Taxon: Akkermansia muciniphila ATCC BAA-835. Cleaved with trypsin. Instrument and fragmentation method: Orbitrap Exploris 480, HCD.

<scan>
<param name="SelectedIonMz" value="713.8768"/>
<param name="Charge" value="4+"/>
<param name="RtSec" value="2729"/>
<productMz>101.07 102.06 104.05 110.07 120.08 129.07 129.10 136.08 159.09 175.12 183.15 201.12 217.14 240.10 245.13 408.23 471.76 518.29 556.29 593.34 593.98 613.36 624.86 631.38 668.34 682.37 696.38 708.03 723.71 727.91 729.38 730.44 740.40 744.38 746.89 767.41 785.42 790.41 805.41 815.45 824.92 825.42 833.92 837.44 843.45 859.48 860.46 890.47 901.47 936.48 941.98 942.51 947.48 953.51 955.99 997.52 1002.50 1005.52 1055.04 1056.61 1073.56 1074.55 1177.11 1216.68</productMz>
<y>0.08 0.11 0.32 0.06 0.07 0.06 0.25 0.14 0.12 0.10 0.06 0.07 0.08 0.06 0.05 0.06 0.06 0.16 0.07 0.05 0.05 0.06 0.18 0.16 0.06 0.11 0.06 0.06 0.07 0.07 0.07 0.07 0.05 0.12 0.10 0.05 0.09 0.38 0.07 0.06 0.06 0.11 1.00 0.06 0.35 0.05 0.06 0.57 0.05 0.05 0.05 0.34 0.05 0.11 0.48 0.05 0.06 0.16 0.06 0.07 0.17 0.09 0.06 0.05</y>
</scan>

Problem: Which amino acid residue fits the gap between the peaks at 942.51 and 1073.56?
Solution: The interval measures 131.05 and matches methionine (M), residue mass 131.04.

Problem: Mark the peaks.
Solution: y1 (175.12) | y10++ (624.86) | y11++ (682.37) | y12++ (746.89) | y13++ (790.41) | y14++ (833.92) | y14+++ (556.29) | y15++ (890.47) | y15+++ (593.98) | y16++ (955.99) | y17++ (1005.52) | y18++ (1055.04) | y20++ (1177.11) | b6 (744.38) | b7 (843.45) | b8 (942.51) | b8++ (471.76) | b9 (1073.56) | y14-H2O++ (824.92) | y14-NH3++ (825.42) | y16-NH3++ (947.48) | int(LS) (201.12) | int(PF) (245.13) | immonium E (102.06) | immonium M (104.05) | immonium F (120.08) | immonium Y (136.08) | immonium W (159.09)

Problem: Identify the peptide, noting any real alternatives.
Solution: ANWKPFVVMLSSEDYKLIEEAARR, confident

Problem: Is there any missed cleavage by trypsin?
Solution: 2; cleavage was missed after K16 and R23.

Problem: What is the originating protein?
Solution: Uncharacterized protein (Amuc_2141, B2UPS1), residues 73 to 96.

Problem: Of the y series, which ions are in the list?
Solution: y1, y10, y11, y12, y13, y14, y15, y16, y17, y18 and y20.